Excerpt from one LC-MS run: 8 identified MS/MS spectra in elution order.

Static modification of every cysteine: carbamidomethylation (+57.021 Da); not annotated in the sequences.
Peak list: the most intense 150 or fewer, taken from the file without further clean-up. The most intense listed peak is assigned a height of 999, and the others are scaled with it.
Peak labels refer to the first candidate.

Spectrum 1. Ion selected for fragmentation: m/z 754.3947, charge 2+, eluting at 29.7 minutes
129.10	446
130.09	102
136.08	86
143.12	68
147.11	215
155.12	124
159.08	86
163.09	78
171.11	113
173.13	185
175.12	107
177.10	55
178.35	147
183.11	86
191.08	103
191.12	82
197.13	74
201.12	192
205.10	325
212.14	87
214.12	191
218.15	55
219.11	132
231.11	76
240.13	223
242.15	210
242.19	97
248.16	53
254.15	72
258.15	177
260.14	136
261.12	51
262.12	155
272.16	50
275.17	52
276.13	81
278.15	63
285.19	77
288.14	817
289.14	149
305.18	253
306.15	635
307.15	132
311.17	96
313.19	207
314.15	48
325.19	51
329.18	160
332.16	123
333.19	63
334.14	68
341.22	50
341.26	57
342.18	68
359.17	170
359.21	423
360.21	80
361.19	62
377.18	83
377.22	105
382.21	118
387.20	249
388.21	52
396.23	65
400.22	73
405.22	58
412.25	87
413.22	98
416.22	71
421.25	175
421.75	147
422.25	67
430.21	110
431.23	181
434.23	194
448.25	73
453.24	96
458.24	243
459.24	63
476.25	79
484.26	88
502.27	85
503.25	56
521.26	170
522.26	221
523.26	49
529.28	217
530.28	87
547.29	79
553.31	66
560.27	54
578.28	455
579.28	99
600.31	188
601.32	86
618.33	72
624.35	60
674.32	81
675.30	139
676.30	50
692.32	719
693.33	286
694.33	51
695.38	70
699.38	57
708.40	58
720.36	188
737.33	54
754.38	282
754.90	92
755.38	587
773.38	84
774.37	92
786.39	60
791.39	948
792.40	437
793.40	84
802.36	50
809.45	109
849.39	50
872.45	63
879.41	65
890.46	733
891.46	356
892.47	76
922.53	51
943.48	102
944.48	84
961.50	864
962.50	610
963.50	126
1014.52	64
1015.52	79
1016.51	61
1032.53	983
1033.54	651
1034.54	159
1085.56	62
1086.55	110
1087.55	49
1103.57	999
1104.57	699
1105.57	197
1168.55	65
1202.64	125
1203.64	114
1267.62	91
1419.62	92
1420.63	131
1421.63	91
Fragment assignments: y1+ +K at 147.11, y2+ +T at 248.16, y3+ +G at 305.18, y4+ +E at 434.23, y5+ +S at 521.26, y6+ +G at 578.28, y7+ +N at 692.32, y8+ +V at 791.39, y9+ +V at 890.46, y10+ +A at 961.50, y11+ +A at 1032.53, y12+ +A at 1103.57, y13+ +V at 1202.64, b2+ +FG at 205.10, b3+ +T at 306.15, b4+ +V at 405.22, b5+ +A at 476.25, b6+ +A at 547.29, b7+ +A at 618.33, y1-H2O+ at 129.10, y1-NH3+ at 130.09, y4-H2O+ at 416.22, y6-H2O+ at 560.27, y7-H2O+ at 674.32, y7-NH3+ at 675.30, y8-H2O+ at 773.38, y8-NH3+ at 774.37, y9-H2O+ at 872.45, y10-H2O+ at 943.48, y11-H2O+ at 1014.52, y11-NH3+ at 1015.52, y12-H2O+ at 1085.56, y12-NH3+ at 1086.55, b3-H2O+ at 288.14, b4-H2O+ at 387.20, b5-H2O+ at 458.24, b6-H2O+ at 529.28, b7-H2O+ at 600.31, b8-H2O+ at 699.38, a2+ at 177.10, a3+ at 278.15, a4+ at 377.22, a5+ at 448.25, internal VA-CO at 143.12, internal GT at 159.08, internal VA at 171.11, internal TV-CO at 173.13, internal TV-H2O at 183.11, internal TV at 201.12, internal VN at 214.12, internal GTV-H2O at 240.13, internal VAA at 242.15, internal TVA-H2O at 254.15, internal GTV at 258.15, internal TVA at 272.16, internal VVN at 313.19, internal GTVA at 329.18, internal AAVV at 341.22, b3-H2O+ M+1 at 289.14, b3+ M+1 at 307.15, b4-H2O+ M+1 at 388.21, b5-H2O+ M+1 at 459.24, b6-H2O+ M+1 at 530.28, y6+ M+1 at 579.28, b7-H2O+ M+1 at 601.32, y7-NH3+ M+1 at 676.30, y7+ M+1 at 693.33, y7+ M+2 at 694.33, y8+ M+1 at 792.40, y8+ M+2 at 793.40, y9+ M+1 at 891.46, y9+ M+2 at 892.47, y10-H2O+ M+1 at 944.48, y10+ M+1 at 962.50, y10+ M+2 at 963.50, y11-NH3+ M+1 at 1016.51, y11+ M+1 at 1033.54, y11+ M+2 at 1034.54, y12+ M+1 at 1104.57, y12+ M+2 at 1105.57, y13+ M+1 at 1203.64
Top hit: FGTVAAAVVNGSEGTK
Posterior probability: 99%
Alternatives: none in contention
Molecular formula: C65H106N18O23
Precursor error: +4.7 ppm
Measured neutral mass: 1506.775 Da
Residues the ladder does not order: F1-G2
Further peaks fit a co-eluting peptide: LKVYEGVPTPYDK (2+, m/z 754.90): b2+ at 242.19, b3+ at 341.26, y4+ at 522.26, y6+ at 720.36, y11+ at 1267.62

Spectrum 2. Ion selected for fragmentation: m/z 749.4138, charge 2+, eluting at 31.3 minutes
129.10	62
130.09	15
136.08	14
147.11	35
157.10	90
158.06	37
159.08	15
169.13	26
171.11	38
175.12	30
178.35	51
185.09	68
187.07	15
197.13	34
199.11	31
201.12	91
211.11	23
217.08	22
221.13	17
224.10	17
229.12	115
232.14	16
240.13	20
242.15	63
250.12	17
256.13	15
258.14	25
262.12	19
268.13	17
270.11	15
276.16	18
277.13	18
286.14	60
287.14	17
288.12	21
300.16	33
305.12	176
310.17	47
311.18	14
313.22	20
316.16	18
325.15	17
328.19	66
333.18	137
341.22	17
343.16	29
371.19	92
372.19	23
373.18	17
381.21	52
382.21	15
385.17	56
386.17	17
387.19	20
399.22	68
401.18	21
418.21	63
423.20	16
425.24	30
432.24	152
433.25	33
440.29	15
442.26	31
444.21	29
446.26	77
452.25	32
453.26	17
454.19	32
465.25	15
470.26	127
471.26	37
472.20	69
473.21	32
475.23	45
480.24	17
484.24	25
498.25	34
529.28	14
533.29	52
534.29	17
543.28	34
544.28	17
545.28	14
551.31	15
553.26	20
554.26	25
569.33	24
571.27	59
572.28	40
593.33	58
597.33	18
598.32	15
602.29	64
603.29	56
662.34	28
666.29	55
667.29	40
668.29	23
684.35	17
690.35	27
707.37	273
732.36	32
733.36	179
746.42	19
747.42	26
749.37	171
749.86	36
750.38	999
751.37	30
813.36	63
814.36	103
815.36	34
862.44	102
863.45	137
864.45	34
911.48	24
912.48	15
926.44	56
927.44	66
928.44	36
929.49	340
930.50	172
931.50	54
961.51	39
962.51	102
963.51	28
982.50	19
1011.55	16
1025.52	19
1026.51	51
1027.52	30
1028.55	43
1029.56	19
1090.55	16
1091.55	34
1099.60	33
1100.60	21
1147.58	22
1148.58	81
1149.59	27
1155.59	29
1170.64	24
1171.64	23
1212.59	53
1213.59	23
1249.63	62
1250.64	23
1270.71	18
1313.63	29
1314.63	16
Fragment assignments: y1+ +K at 147.11, y4+ +PST at 432.24, y5+ +T at 533.29, y6+ +E at 662.34, y9+ +PVA at 929.49, y9++ at 465.25, y10+ +V at 1028.55, y11+ +A at 1099.60, y12+ +A at 1170.64, b2+ +EV at 229.12, b3+ +V at 328.19, b4+ +A at 399.22, b5+ +A at 470.26, b6+ +V at 569.33, y1-H2O+ at 129.10, y1-NH3+ at 130.09, y9-H2O+ at 911.48, b2-H2O+ at 211.11, b3-H2O+ at 310.17, b4-H2O+ at 381.21, b5-H2O+ at 452.25, a2+ at 201.12, a5+ at 442.26, internal VAA at 242.15, internal VAE at 300.16, internal VVAA at 341.22, internal TPST at 387.19, internal PVAET at 498.25, b3-H2O+ M+1 at 311.18, b4-H2O+ M+1 at 382.21, y4+ M+1 at 433.25, b5-H2O+ M+1 at 453.26, b5+ M+1 at 471.26, y5+ M+1 at 534.29, y9-H2O+ M+1 at 912.48, y9+ M+1 at 930.50, y9+ M+2 at 931.50, y10+ M+1 at 1029.56, y12+ M+1 at 1171.64
Top hit: EVVAAVPVAETPSTK
Posterior probability: 99%
Alternatives: none in contention
Molecular formula: C66H112N16O23
Precursor error: +3.0 ppm
Protein match: Plasma membrane-associated cation-binding protein 2 (PCAP2, Q9LU05)
Measured neutral mass: 1496.813 Da
Residues the ladder does not order: E1-V2, P7-A9, P12-T14
Further peaks fit a co-eluting peptide: SPTGEVIFGGETM(+15.99)R (2+, m/z 748.86): y1+ at 175.12, b2+ at 185.09, b3+ at 286.14, b4+ at 343.16, y3+ at 423.20, b5+ at 472.20, b6+ at 571.27, y6+ at 666.29, b7+ at 684.35, y7+ at 813.36, y8+ at 926.44

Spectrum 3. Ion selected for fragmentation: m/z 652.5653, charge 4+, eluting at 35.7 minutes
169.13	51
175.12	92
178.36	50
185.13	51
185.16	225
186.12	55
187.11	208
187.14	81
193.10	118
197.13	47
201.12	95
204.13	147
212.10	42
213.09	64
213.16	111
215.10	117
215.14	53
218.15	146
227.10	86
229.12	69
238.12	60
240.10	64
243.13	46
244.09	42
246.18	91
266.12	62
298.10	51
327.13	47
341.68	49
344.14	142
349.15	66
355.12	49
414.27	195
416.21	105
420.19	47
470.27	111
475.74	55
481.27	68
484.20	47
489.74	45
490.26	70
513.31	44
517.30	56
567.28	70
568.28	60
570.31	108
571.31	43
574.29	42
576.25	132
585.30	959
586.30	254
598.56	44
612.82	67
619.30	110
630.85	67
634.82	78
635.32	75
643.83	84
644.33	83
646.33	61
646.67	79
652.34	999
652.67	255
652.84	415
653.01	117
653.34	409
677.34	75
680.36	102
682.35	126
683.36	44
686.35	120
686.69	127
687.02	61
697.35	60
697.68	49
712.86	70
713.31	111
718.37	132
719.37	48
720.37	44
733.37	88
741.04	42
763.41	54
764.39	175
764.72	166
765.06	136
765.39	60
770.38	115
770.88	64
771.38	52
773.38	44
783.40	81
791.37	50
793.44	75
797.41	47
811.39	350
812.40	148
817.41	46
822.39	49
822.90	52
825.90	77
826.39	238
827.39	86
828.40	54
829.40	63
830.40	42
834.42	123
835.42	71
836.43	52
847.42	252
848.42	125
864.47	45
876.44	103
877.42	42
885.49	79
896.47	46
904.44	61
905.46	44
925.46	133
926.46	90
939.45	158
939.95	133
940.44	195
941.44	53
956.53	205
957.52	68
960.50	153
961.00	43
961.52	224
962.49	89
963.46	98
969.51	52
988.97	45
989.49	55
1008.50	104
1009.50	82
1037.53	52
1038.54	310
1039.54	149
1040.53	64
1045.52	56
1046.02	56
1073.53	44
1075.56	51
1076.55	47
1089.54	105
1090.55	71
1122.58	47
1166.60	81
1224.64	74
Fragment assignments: y2+ +GK at 204.13, y4+ +PD at 416.21, y5+ +C at 576.25, y6+ +H at 713.31, y7+ +L at 826.39, y8+ +V at 925.46, y9+ +L at 1038.54, y11+ +SV at 1224.64, y11++ at 612.82, y12++ +E at 677.34, y13++ +A at 712.86, y14++ +D at 770.38, b4+ at 470.27, b5+ +D at 585.30, b6+ +P at 682.35, b6++ at 341.68, b7+ +E at 811.39, b8+ +E at 940.44, y2-H2O+ at 186.12, y2-NH3+ at 187.11, y15-NH3++ at 825.90, b5-H2O+ at 567.28, b5-NH3+ at 568.28, a7+ at 783.40, internal PEEQ at 484.20, b5+ M+1 at 586.30, b6+ M+1 at 683.36, y14++ M+1 at 770.88, y14++ M+2 at 771.38, b7+ M+1 at 812.40, y7+ M+1 at 827.39, y7+ M+2 at 828.40, y8+ M+1 at 926.46, b8+ M+1 at 941.44, y9+ M+1 at 1039.54
Top hit: RIAEDPEEQDAESVLVLHCPDGK
Posterior probability: 99%
Alternatives: none in contention
Molecular formula: C109H175N31O41S
Precursor error: +1.5 ppm
Measured neutral mass: 2606.232 Da
Residues the ladder does not order: R1-E4, S13-V14, P20-D21, G22-K23

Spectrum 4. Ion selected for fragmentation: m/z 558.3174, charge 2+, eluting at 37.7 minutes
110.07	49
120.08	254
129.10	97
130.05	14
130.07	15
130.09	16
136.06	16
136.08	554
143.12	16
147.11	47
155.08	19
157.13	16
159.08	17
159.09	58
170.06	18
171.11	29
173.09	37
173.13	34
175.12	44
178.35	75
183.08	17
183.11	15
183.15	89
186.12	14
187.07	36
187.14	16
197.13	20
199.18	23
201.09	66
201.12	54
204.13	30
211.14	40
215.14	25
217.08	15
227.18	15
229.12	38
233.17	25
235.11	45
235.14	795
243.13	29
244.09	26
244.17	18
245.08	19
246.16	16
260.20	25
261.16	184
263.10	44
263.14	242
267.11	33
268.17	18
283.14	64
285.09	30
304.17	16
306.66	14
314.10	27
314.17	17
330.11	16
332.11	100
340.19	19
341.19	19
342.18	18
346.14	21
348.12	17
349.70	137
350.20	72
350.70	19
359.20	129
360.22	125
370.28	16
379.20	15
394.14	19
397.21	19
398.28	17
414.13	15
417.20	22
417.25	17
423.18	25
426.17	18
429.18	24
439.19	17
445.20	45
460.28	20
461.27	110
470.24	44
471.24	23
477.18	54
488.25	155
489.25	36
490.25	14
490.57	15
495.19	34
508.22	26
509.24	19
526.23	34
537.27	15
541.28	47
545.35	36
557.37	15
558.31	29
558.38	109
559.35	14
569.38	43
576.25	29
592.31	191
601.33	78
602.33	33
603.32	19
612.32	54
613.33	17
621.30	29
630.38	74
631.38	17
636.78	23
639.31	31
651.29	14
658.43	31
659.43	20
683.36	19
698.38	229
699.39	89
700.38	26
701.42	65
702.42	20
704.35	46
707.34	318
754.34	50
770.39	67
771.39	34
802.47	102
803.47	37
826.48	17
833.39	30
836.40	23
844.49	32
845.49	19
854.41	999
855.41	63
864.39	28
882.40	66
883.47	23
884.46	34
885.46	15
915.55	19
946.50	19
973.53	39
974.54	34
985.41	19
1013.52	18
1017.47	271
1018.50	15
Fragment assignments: y1+ +K at 147.11, y2+ +L at 260.20, y4+ +AE at 460.28, y6+ +AV at 630.38, y7+ +A at 701.42, y8+ +T at 802.47, y9+ +I at 915.55, b2+ +EA at 201.09, b3+ +I at 314.17, y1-H2O+ at 129.10, y1-NH3+ at 130.09, b2-H2O+ at 183.08, b4-H2O+ at 397.21, a2+ at 173.09, y6+ M+1 at 631.38, y7+ M+1 at 702.42, y8+ M+1 at 803.47
Top hit: EAITAAVAELK
Posterior probability: 90%
Alternatives: none in contention
Molecular formula: C49H86N12O17
Precursor error: -2.8 ppm
Measured neutral mass: 1114.620 Da
Residues the ladder does not order: E1-A2, A6-V7, A8-E9
Further peaks fit a co-eluting peptide: VYFDMTVGGK (2+, m/z 558.77): y2+ at 204.13, y3+ at 261.16, b2+ at 263.14, y4+ at 360.22, y5+ at 461.27, y6+ at 592.31, y7+ at 707.34, y8+ at 854.41, y9+ at 1017.47

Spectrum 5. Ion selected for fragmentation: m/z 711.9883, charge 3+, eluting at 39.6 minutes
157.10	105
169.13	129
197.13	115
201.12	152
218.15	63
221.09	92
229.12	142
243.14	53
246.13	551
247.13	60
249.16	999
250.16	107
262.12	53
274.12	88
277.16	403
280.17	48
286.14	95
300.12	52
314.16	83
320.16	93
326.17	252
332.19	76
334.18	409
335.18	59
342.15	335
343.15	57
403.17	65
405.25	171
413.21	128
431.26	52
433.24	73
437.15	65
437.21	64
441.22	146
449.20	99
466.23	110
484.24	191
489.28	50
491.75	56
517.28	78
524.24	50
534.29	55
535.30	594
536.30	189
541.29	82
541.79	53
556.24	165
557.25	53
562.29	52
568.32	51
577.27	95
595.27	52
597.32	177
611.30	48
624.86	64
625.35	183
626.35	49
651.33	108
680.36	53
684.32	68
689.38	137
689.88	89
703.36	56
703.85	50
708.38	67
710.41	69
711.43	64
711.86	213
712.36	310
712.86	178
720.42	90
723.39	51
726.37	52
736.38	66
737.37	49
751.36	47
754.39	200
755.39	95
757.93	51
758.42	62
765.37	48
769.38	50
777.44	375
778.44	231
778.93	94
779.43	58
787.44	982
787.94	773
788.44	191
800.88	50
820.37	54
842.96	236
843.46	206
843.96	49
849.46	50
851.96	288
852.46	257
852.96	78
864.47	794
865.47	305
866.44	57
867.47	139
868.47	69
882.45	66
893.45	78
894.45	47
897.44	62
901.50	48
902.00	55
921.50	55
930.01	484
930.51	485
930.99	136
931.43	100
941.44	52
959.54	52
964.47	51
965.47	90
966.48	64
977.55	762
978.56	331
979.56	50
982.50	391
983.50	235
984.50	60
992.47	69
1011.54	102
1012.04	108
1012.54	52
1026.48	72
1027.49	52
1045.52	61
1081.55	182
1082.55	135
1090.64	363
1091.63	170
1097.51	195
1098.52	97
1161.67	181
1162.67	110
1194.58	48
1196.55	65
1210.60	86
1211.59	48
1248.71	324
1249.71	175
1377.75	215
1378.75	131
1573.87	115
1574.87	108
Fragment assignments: y7+ at 897.44, y8+ +E at 1026.48, y9+ +A at 1097.51, y10+ +I at 1210.60, y13++ +FNE at 800.88, b2+ +CI at 274.12, b3+ +E at 403.17, a2+ at 246.13, a2+ M+1 at 247.13, y9+ M+1 at 1098.52, y10+ M+1 at 1211.59
Top hit: CIEMFNEIAENKEDYTK
Posterior probability: 90%
Alternatives: none in contention
Molecular formula: C91H140N22O33S2
Precursor error: +1.7 ppm
Measured neutral mass: 2132.943 Da
Residues the ladder does not order: C1-I2, F5-E7, N11-K17
Further peaks fit a co-eluting peptide: LYGVEPVESAILSGGKPGPHK (3+, m/z 712.39): b2+ at 277.16, b3+ at 334.18, b4+ at 433.24, y5+ at 535.30, b5+ at 562.29, y7+ at 720.42, y8+ at 777.44, y9+ at 864.47, y10+ at 977.55, b10+ at 1045.52, y11+ at 1090.64, y12+ at 1161.67, y13+ at 1248.71, y14+ at 1377.75, y16+ at 1573.87

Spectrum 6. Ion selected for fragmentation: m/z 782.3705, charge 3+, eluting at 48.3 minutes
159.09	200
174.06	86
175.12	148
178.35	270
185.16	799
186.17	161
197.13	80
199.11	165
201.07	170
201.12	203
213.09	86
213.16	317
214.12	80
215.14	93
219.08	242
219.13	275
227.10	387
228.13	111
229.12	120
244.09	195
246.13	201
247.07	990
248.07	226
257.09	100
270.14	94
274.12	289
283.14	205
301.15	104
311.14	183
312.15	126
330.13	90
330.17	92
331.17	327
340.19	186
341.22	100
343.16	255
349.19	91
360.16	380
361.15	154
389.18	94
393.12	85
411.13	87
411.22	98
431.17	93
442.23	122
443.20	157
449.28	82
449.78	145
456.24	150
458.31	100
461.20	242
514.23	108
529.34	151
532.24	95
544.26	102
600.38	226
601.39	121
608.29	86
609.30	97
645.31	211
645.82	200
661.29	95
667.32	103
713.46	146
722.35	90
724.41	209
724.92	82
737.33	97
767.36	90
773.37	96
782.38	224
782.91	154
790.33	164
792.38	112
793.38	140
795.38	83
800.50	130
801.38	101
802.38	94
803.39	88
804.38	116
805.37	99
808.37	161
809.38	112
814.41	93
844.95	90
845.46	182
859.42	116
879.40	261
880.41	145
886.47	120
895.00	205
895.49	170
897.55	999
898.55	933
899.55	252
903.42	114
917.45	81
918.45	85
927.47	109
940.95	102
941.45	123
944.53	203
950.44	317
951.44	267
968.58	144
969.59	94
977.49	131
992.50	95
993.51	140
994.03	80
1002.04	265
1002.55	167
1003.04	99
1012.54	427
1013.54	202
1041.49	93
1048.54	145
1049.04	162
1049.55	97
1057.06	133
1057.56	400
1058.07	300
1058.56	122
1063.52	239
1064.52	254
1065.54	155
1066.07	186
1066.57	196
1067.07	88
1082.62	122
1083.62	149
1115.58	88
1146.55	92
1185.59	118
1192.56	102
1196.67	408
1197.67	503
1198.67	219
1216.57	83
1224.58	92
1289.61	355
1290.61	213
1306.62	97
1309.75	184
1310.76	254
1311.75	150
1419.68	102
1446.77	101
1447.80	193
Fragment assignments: y2+ +LS at 219.13, b2+ +MD at 247.07, b3+ +L at 360.16, b4+ +T at 461.20, b5+ +A at 532.24, b6+ +E at 661.29, b7+ +E at 790.33, b8+ +L at 903.42, b11+ +KEE at 1289.61, b11++ at 645.31, y2-H2O+ at 201.12, y3-H2O+ at 361.15, y7-H2O+ at 795.38, y18-NH3++ at 1041.49, b4-H2O+ at 443.20, b5-H2O+ at 514.23, b14-H2O++ at 814.41, a2+ at 219.08, b11++ M+1 at 645.82, b11+ M+1 at 1290.61
Top hit: MDLTAEELKEEKDLAYSCLS
Posterior probability: 90%
Alternatives: none in contention
Molecular formula: C99H161N23O38S2
Precursor error: +3.5 ppm
Measured neutral mass: 2344.090 Da
Residues the ladder does not order: M1-D2, K9-E11, K12-C18, L19-S20
Further peaks fit a co-eluting peptide: IVQDVVNQHINNAPSLAAGLIR (3+, m/z 781.44): y1+ at 175.12, b2+ at 213.16, b3+ at 341.22, b4+ at 456.24, y4+ at 458.31, y6+ at 600.38, y7+ at 713.46, y8+ at 800.50, y9+ at 897.55, y12+ at 1196.67

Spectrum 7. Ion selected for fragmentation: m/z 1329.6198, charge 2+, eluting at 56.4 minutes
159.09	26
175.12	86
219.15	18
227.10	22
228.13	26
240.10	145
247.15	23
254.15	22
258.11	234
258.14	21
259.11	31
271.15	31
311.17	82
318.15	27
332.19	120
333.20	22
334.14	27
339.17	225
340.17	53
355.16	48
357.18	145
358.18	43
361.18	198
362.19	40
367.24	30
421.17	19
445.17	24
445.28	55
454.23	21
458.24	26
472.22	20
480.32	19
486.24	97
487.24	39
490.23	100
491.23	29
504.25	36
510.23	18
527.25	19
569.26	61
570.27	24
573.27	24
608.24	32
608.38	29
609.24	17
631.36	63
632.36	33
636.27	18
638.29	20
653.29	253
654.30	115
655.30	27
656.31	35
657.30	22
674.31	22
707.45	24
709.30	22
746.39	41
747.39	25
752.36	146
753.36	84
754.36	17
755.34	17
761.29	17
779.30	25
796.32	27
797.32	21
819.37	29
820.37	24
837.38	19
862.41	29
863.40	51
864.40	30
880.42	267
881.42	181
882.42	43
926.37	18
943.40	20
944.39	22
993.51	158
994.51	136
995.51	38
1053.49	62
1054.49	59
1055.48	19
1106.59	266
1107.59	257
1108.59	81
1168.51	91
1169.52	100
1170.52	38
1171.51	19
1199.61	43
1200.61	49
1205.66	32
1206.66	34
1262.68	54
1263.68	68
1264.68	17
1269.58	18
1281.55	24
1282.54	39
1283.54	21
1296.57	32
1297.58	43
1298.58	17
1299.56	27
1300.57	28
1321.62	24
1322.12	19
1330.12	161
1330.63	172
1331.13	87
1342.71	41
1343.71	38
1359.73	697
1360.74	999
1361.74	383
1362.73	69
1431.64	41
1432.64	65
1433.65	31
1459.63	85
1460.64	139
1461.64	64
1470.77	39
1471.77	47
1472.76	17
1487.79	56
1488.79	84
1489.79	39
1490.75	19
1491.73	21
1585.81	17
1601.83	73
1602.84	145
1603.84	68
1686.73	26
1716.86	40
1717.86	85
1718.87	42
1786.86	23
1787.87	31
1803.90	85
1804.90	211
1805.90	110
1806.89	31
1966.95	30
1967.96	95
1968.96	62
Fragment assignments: y3+ +GQK at 332.19, y4+ +I at 445.28, y5+ +W at 631.36, y6+ +D at 746.39, y10+ at 1199.61, b3+ +GGR at 271.15, b9+ at 1053.49, b10+ +D at 1168.51, b12+ +GA at 1296.57, b13+ +Y at 1459.63, y2-NH3+ at 258.14, a13+ at 1431.64, immonium W at 159.09, y3+ M+1 at 333.20, y5+ M+1 at 632.36, y6+ M+1 at 747.39, b9+ M+1 at 1054.49, b9+ M+2 at 1055.48, b10+ M+1 at 1169.52, b10+ M+2 at 1170.52, y10+ M+1 at 1200.61, b12+ M+1 at 1297.58, b12+ M+2 at 1298.58, a13+ M+1 at 1432.64, a13+ M+2 at 1433.65, b13+ M+1 at 1460.64, b13+ M+2 at 1461.64
Top hit: GGRPEFFFDDGAYPEQVDWIGQK
Posterior probability: 90%
Alternatives: none in contention
Molecular formula: C123H168N30O37
Precursor error: +2.4 ppm
Measured neutral mass: 2657.225 Da
Residues the ladder does not order: G1-R3, P4-D9, G11-A12, P14-V17, G21-K23

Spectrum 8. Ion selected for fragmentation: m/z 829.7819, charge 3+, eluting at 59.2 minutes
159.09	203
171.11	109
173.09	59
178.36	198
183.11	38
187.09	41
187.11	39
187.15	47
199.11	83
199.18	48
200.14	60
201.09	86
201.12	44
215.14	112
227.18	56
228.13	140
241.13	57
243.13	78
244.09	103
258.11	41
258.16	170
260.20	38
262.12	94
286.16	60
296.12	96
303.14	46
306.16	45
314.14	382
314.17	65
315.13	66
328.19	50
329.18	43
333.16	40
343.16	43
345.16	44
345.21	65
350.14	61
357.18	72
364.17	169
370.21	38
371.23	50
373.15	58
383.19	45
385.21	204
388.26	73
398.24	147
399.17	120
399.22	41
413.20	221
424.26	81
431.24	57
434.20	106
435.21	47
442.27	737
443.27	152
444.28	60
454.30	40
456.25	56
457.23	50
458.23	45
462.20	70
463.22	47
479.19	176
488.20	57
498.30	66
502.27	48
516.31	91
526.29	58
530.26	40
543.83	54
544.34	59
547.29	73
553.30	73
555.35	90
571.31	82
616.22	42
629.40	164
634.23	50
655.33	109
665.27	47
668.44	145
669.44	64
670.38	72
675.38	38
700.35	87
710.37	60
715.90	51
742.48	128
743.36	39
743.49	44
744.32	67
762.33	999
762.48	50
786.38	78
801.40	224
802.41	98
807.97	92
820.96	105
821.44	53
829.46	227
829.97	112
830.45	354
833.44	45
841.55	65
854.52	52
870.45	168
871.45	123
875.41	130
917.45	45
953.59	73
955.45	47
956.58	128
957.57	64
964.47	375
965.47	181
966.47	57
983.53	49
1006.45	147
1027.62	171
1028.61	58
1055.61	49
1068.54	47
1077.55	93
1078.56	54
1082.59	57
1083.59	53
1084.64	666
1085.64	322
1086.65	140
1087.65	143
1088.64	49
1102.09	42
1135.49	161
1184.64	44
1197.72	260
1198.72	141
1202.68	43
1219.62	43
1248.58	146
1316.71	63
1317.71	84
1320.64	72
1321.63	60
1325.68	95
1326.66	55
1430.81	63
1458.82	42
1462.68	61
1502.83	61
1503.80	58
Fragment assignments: y3+ +PTK at 345.21, y5+ +EP at 571.31, y5++ at 286.16, y6+ +E at 700.35, y7+ +T at 801.40, y8+ +Y at 964.47, y9+ +I at 1077.55, y11+ +NE at 1320.64, b2+ +AK at 200.14, b3+ +E at 329.18, b4+ +L at 442.27, b5+ +L at 555.35, b6+ +I at 668.44, b7+ +W at 854.52, b8+ +V at 953.59, y3-NH3+ at 328.19, y5-H2O+ at 553.30, b2-NH3+ at 183.11, b4-H2O+ at 424.26, internal INE at 357.18, internal KEL at 371.23, immonium W at 159.09, b4+ M+1 at 443.27, b6+ M+1 at 669.44, y7+ M+1 at 802.41, y8+ M+1 at 965.47, y8+ M+2 at 966.47, y9+ M+1 at 1078.56, y11+ M+1 at 1321.63
Top hit: AKELLIWVTINEIYTEEPPTK
Posterior probability: 99%
Alternatives: none in contention
Molecular formula: C116H183N25O35
Precursor error: -2.8 ppm
Measured neutral mass: 2486.324 Da
Residues the ladder does not order: A1-K2, T9-I10, N11-E12, E17-P18, P19-K21
Further peaks fit a co-eluting peptide: AEGGFLGADVILQQLK (2+, m/z 829.96): b2+ at 201.09, b3+ at 258.11, y2+ at 260.20, b4+ at 315.13, y3+ at 388.26, b5+ at 462.20, y4+ at 516.31, y5+ at 629.40, y6+ at 742.48, y7+ at 841.55, y8+ at 956.58, y9+ at 1027.62, y10+ at 1084.64, y11+ at 1197.72

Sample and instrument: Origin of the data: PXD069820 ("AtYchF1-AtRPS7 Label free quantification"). The analysed material came from Arabidopsis thaliana. Total protein from 11-day-old whole seedlings, chloroform-methanol precipitation, urea lysis, DTT/iodoacetamide, overnight tryptic digestion, C18 desalting; label-free LC-MS/MS on an Orbitrap Fusion Lumos. Sample details: material: whole seedlings; time: 11 days old. The proteins underwent trypsin digestion. The fragmentation method was HCD, and the measurements were made on Orbitrap Fusion Lumos.